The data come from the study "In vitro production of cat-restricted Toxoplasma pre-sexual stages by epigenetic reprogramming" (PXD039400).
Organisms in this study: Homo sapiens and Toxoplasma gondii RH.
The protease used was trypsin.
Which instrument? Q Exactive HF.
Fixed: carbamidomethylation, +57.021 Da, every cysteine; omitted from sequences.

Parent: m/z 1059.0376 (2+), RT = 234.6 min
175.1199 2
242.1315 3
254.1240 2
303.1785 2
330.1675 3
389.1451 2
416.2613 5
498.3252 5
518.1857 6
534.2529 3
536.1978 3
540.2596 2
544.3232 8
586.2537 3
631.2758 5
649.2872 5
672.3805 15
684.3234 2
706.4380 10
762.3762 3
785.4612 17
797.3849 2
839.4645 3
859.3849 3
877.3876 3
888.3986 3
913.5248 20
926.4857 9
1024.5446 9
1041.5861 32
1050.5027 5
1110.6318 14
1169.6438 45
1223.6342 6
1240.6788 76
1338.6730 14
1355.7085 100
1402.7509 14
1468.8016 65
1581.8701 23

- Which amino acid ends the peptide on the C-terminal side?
  Arginine, written R.

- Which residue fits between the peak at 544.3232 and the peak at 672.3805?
  The gap amounts to 128.0573; the matching residue is glutamine (Q) at residue mass 128.0586.

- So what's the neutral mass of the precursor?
  It comes to 2116.061 Da, via (m/z − 1.00728) × 2.

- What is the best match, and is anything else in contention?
  DGFSELLDAQQQLQQLQR (prob. 0.99)

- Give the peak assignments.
  175.1199: y1, 303.1785: y2, 330.1675: int SEL, 389.1451: b4-H2O, 416.2613: y3, 518.1857: b5-H2O, 536.1978: b5, 544.3232: y4, 631.2758: b6-H2O, 649.2872: b6, 672.3805: y5, 762.3762: b7, 785.4612: y6, 859.3849: b8-H2O, 877.3876: b8, 913.5248: y7, 1024.5446: y8-NH3, 1041.5861: y8, 1169.6438: y9, 1240.6788: y10, 1338.6730: y11-NH3, 1355.7085: y11, 1468.8016: y12, 1581.8701: y13

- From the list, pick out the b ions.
  b5, b6, b7 and b8.

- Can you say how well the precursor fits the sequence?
  The deviation from the calculated m/z of 1059.0347 is +2.7 ppm.